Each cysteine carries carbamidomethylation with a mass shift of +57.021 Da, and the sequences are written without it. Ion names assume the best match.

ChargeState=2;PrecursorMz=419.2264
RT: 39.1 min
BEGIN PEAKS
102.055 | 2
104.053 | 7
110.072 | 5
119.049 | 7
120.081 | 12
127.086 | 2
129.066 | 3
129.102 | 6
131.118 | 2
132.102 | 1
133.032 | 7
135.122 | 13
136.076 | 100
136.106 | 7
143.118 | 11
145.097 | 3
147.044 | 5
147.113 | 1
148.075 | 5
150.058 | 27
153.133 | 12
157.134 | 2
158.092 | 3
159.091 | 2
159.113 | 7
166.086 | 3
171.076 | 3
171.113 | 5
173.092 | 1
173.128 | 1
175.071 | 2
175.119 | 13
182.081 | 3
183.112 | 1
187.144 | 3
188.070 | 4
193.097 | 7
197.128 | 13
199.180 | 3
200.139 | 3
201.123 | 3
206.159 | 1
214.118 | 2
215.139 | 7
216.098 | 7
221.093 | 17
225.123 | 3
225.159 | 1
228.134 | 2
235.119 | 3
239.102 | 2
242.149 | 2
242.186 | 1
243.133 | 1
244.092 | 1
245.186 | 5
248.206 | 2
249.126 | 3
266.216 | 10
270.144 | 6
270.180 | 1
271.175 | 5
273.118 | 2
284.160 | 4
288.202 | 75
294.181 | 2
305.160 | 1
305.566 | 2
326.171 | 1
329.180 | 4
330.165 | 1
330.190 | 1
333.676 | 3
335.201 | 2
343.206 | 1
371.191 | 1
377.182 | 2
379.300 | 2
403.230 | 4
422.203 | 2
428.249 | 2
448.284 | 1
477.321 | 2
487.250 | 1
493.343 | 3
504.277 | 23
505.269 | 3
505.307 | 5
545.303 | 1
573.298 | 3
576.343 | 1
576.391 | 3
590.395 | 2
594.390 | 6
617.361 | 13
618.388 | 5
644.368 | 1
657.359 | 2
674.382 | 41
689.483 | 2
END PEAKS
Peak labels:
136.076,imm. Y
143.118,internal-GI-CO
158.092,y1-NH3+
171.113,internal-GI
175.119,y1+
187.144,internal-IT-CO
193.097,a2+
197.128,internal-IT-H2O
215.139,internal-IT
221.093,b2+
271.175,y2-NH3+
288.202,y2+
329.180,y6-NH3++
330.165,internal-ITD
403.230,y3+
487.250,y4-NH3+
504.277,y4+
617.361,y5+
657.359,y6-NH3+
674.382,y6+
Proposed peptide: YGITDLR 99%
Mods: none | Theoretical neutral mass: 836.4392 Da | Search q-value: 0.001 | Measured neutral mass: 836.438 Da | Peptide ends: one end was not made by the enzyme | Order taken from the database: none

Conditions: The sample was prepared from Mus musculus. Experimental condition: treatment: pulsed SILAC heavy lysine diet. The digestion used trypsin. Fragmented using HCD.